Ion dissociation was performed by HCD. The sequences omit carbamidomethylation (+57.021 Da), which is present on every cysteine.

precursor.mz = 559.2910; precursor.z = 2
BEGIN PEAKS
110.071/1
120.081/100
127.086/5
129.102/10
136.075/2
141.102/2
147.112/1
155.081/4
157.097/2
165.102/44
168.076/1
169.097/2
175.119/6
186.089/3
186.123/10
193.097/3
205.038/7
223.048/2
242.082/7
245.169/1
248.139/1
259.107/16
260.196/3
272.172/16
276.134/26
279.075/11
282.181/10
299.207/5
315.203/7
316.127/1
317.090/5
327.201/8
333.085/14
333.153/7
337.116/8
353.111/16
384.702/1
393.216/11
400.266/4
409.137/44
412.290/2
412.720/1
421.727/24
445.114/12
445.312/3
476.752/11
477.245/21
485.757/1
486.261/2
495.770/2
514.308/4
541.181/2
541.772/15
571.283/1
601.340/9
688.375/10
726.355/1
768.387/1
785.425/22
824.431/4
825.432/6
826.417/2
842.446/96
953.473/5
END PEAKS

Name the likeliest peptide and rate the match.
FQGPSSNKPR
Confidence in the match: almost certain

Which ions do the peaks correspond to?
120.081 = imm F; 127.086 = internal GP-CO; 155.081 = internal GP; 175.119 = y(1); 186.089 = internal QG; 248.139 = a(2); 259.107 = b(2)-NH3; 272.172 = y(2); 276.134 = b(2); 316.127 = b(3)-NH3; 333.153 = b(3); 384.702 = y(7)-NH3(2+); 393.216 = y(7)(2+); 400.266 = y(3); 412.720 = y(8)-H2O(2+); 421.727 = y(8)(2+); 476.752 = y(9)-H2O(2+); 477.245 = y(9)-NH3(2+); 485.757 = y(9)(2+); 514.308 = y(4); 601.340 = y(5); 688.375 = y(6); 785.425 = y(7); 824.431 = y(8)-H2O; 842.446 = y(8); 953.473 = y(9)-NH3

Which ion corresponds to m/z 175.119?
The identity of the m/z 175.119 peak is y(1): the last residue (R), charge 1+.

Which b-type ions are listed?
b2 and b3.

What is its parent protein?
DNA replication licensing factor MCM7 (MCM7, P33993), residues 138 to 147.

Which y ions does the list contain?
y1, y2, y3, y4, y5, y6, y7, y8 and y9.